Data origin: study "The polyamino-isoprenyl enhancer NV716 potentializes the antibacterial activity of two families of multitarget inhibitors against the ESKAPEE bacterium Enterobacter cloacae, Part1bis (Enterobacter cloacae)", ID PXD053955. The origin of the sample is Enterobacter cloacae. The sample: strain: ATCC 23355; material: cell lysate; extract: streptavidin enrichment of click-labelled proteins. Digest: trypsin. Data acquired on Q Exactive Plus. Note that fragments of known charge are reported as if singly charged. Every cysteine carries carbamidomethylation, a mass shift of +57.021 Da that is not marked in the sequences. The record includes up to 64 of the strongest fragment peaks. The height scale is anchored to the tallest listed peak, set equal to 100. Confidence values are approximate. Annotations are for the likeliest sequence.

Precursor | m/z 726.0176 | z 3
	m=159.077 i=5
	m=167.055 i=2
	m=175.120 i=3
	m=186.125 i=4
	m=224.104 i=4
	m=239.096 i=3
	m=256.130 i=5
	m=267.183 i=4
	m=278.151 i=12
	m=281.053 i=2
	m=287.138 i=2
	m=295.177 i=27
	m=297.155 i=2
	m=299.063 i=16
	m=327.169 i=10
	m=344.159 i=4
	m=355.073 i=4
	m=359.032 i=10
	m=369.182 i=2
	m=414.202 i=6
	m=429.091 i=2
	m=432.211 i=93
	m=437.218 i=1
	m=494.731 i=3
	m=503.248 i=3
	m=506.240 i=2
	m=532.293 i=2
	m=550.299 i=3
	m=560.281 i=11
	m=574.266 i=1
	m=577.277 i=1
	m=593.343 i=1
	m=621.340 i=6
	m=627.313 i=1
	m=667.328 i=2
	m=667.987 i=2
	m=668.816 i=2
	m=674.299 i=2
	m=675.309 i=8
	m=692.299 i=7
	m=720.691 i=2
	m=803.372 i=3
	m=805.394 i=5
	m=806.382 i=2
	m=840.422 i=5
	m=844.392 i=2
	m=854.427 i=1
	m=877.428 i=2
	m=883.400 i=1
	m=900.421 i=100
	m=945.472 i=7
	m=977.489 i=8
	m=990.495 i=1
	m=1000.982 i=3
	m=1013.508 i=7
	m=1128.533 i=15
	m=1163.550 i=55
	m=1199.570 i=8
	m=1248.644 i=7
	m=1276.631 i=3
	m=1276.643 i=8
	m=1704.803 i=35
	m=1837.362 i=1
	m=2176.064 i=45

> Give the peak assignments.
175.120 is y1; 560.281 is y4; 675.309 is y5; 803.372 is y6; 900.421 is y7; 1013.508 is y8; 1128.533 is y9; 1199.570 is y10; 668.816 is y11 2+; 1704.803 is y15; 945.472 is y17 2+; 159.077 is b2; 287.138 is b3; 344.159 is b4; 840.422 is b9; 977.489 is b10; 1163.550 is b12; 1276.631 is b13; 883.400 is y7-NH3; 844.392 is y15-NH3 2+; 1000.982 is y18-NH3 2+; 1248.644 is a13; 186.125 is internal-GK; 369.182 is internal-PGVD; 437.218 is internal-HADI; 506.240 is internal-PGVDH; 577.277 is internal-PGVDHA

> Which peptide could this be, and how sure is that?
{"SAQGKPGVDHADIPQDEQQR": "confident, 99%"}

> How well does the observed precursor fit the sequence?
The calculated m/z comes out at 726.0174, for an error of +0.2 ppm.

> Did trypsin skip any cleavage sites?
None.